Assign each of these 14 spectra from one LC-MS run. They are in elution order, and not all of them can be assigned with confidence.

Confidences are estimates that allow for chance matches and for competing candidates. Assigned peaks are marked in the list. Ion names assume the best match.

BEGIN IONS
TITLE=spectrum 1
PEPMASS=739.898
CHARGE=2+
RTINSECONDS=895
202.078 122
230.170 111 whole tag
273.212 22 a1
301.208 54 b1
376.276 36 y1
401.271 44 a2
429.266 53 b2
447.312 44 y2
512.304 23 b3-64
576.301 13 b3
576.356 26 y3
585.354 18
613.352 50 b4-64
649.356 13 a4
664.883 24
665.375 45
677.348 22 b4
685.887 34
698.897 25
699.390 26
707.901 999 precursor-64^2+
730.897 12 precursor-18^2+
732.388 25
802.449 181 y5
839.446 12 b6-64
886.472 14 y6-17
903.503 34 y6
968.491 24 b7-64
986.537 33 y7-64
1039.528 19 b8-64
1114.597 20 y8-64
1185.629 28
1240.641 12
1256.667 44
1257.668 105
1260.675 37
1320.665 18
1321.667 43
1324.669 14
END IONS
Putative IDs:
#1 [+229.1629]-AQM[+15.9949]TPEEAK[+229.1629] (confidence 0.99)
Explained intensity: 75%
Source protein: Aspartate 1-decarboxylase (panD, A0A1Z3W426)
Cleavage: one end was not made by the enzyme

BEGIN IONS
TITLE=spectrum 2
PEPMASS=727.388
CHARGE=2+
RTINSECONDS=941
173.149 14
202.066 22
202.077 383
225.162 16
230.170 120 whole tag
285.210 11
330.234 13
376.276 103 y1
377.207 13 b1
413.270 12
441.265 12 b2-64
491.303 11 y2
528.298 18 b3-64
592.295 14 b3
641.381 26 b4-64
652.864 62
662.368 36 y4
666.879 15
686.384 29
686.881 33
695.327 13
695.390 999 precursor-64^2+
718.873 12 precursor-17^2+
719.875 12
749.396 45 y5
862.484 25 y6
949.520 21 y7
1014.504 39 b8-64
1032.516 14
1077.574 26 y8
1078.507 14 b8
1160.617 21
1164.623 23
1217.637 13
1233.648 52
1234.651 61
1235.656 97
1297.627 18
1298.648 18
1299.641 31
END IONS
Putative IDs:
#1 [+229.1629]-M[+15.9949]QSLSGNDK[+229.1629] (confidence 0.90)
Explained intensity: 61%
Source protein: Protein MgtC (EG352_11150, A0AAD0YVM9)
Cleavage: one end was not made by the enzyme

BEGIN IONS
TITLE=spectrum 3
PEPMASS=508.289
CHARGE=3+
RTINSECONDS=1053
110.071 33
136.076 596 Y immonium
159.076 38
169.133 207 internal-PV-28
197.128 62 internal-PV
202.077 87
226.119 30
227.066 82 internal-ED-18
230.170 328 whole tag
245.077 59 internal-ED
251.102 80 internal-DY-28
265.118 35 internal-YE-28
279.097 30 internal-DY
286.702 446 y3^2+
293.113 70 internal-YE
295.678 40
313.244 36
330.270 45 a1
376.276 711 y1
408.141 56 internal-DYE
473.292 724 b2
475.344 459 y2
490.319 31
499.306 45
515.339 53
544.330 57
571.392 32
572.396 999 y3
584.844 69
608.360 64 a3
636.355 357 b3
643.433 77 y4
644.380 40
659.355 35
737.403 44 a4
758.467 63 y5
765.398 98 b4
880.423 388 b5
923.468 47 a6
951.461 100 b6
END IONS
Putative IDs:
#1 K[+229.1629]DYEDAPVK[+229.1629] (confidence 0.95)
Explained intensity: 91%

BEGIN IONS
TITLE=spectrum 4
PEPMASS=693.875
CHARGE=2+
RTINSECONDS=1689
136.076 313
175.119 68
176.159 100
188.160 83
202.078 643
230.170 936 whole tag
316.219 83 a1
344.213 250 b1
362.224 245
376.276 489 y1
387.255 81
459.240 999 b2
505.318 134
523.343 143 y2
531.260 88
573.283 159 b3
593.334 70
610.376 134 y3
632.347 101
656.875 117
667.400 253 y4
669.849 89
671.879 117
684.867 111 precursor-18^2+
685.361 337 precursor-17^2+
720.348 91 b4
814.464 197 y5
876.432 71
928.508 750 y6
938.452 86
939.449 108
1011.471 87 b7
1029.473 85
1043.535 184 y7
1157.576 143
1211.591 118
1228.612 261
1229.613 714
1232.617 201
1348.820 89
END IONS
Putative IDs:
#1 [+229.1629]-NN[+0.9840]NFGSFK[+229.1629] (confidence 0.99)
Explained intensity: 56%
Source protein: Tricorn protease homolog (EU348_13715, A0A411DP80)

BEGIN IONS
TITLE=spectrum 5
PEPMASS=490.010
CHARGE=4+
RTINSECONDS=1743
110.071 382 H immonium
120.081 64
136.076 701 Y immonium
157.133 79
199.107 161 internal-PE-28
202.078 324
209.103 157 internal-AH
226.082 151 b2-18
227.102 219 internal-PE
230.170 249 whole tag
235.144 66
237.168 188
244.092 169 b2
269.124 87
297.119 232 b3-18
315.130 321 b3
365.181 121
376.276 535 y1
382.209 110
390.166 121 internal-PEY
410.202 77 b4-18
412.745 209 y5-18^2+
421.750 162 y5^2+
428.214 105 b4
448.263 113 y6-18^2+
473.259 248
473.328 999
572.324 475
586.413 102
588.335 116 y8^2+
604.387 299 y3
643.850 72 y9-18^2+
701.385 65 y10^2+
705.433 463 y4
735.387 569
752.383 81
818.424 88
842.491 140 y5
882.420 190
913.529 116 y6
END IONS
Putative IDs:
#1 ENAIQPEYVAHTLDK[+229.1629] (confidence 0.99)
Explained intensity: 58%
Source protein: Ubiquinone-dependent pyruvate dehydrogenase (EU348_13655, A0A411DP70)

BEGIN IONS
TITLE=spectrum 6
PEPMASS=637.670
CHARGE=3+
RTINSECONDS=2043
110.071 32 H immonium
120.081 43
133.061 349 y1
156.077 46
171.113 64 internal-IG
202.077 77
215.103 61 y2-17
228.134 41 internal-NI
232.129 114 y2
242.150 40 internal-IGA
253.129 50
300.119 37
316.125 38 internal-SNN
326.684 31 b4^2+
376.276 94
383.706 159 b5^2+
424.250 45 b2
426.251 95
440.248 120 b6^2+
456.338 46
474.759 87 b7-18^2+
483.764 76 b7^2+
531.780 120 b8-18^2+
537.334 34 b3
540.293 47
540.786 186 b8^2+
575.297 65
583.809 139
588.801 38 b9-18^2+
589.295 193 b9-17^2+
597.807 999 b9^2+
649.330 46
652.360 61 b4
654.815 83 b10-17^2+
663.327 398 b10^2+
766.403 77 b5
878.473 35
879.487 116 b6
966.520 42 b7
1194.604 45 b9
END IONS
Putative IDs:
#1 [+229.1629]-GHLDNISNNMLIGAVN (confidence 0.99)
Explained intensity: 82%
Cleavage: one end was not made by the enzyme

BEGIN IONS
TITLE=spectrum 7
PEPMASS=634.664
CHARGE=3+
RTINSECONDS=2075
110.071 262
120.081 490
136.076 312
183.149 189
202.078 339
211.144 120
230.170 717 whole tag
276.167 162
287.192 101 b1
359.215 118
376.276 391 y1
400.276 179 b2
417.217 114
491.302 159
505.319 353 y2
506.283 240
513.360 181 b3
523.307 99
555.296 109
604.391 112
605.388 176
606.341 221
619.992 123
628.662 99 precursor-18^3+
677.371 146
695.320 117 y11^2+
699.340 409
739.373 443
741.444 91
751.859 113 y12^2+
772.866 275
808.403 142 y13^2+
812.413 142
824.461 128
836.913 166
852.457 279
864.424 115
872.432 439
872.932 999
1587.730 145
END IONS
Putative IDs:
#1 [+229.1629]-GLIVGGMTNMGDEK[+229.1629] with a sodium ion in place of a proton (+21.982 Da) (unlocalised) (confidence 0.40)

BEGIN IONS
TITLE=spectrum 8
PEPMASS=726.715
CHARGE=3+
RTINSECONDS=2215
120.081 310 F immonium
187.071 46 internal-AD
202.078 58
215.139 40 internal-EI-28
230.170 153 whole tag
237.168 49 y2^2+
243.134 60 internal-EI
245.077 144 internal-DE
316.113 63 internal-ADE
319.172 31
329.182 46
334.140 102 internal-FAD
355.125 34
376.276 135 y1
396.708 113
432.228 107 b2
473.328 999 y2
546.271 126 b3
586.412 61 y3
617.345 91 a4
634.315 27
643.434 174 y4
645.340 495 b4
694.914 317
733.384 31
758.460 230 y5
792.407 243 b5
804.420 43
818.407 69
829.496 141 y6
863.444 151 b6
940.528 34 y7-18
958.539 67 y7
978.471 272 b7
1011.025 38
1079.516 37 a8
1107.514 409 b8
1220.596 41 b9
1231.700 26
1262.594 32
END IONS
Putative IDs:
#1 [+229.1629]-SDNVFADEIEAN[+0.9840]GIPK[+229.1629] (confidence 0.99)
Explained intensity: 85%

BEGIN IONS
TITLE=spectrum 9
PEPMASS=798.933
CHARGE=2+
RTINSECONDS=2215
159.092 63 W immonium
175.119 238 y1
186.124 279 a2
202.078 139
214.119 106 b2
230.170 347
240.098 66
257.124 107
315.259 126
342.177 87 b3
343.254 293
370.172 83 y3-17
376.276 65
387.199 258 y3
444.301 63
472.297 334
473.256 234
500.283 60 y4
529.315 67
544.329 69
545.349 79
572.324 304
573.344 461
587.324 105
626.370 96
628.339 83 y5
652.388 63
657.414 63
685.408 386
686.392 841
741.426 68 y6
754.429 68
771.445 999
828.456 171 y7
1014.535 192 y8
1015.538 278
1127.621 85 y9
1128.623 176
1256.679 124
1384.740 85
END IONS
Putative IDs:
#1 NVQQLWSLQIPDR (confidence 0.90)
Explained intensity: 23%

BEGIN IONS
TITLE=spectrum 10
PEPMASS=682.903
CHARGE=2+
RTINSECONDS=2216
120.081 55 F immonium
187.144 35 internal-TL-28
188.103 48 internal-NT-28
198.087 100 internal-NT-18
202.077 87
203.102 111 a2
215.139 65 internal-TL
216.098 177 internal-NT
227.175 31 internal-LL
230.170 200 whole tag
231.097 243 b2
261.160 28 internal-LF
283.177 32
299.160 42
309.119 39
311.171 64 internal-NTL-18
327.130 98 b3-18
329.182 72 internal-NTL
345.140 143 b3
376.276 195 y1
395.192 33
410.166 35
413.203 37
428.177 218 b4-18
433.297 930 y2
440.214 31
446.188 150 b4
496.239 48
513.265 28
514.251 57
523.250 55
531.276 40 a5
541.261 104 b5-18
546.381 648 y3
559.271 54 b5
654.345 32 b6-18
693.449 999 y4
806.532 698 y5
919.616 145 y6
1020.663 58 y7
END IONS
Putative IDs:
#1 TENTLLFLGK[+229.1629] (confidence 0.99)
Explained intensity: 92%
Source protein: Uncharacterized protein (EU348_11700, A0A411DN66)

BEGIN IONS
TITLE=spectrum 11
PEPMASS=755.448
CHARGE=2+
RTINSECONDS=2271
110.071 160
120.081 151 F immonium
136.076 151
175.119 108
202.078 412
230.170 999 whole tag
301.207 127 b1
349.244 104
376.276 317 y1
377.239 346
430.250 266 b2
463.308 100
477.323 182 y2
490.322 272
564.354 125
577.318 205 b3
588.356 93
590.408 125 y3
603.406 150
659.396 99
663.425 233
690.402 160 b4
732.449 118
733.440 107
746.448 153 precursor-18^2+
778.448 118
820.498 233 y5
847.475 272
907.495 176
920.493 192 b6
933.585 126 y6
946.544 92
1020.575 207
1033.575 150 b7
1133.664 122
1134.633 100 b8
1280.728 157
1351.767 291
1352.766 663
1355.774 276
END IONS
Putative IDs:
#1 [+229.1629]-AEFLTEITK[+229.1629] (confidence 0.99)
Explained intensity: 41%
Cleavage: one end was not made by the enzyme

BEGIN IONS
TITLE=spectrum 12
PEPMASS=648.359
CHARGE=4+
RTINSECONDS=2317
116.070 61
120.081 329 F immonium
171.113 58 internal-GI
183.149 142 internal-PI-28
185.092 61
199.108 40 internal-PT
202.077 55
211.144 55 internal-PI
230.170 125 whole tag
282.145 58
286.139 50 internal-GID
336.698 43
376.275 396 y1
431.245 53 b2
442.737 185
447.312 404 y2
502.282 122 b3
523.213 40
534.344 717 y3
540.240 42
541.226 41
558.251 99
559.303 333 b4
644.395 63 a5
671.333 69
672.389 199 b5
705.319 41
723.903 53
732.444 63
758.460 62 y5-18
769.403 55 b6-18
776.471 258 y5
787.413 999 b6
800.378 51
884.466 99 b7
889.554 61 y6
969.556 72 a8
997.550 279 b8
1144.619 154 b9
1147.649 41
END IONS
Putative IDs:
#1 [+229.1629]-NSAGIDPIFPTVGSN[+0.9840]IELSAK[+229.1629] picked at isotope +1 (confidence 0.70)
#2 [+229.1629]-NSAGIDPIFPTVGSNIELSAK[+229.1629] picked at isotope +2 (confidence 0.20)
Source protein: Outer membrane protein assembly factor BamA (bamA, A0AAD1DVB8)

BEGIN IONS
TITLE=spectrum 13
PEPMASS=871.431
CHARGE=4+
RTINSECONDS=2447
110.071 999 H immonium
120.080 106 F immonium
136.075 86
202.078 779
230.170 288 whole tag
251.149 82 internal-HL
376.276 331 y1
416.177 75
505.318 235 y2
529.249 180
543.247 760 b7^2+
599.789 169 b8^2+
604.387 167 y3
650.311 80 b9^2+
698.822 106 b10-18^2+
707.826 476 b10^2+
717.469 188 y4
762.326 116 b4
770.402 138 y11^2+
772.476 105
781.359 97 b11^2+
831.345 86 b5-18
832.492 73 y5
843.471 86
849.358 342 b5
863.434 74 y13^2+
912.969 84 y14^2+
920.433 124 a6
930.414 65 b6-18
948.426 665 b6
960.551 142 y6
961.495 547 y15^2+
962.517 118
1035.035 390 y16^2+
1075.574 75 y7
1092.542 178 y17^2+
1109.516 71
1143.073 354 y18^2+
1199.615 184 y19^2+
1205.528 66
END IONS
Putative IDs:
#1 [+229.1629]-ENC[+57.0215]ESVHLTDFPVADESLIDQDLVEK[+229.1629] plus a sodium ion in place of a proton (+21.982 Da), site not determined (confidence 0.90)
Source protein: Isoleucine--tRNA ligase (ileS, A0AAD0YX32)

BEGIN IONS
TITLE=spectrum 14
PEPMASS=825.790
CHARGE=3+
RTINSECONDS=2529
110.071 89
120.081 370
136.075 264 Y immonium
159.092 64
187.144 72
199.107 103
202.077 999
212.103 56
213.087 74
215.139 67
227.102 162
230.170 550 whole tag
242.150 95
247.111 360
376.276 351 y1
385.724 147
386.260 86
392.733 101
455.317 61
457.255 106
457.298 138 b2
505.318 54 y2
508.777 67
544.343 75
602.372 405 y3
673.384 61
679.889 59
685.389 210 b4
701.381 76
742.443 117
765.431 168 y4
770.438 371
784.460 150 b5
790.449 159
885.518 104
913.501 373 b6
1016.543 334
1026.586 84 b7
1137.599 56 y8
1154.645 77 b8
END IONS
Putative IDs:
#1 [+229.1629]-NLPMVELQLAN[+0.9840]GSLYPEK[+229.1629] (confidence 0.90)
Explained intensity: 39%

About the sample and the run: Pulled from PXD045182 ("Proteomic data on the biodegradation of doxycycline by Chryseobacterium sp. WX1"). The sample derives from Chryseobacterium sp. P567. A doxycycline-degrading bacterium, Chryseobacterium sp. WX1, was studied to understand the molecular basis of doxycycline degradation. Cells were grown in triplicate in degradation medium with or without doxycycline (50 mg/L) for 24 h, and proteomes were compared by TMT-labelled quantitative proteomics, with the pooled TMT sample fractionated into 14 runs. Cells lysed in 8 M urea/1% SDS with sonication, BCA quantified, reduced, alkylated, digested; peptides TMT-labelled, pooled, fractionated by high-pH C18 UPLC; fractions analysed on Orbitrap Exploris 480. Sample details: strain: WX1; material: cells; time: 24 h; medium: doxycycline degradation medium. Digestion enzyme: trypsin. Instrument: Orbitrap Exploris 480, HCD.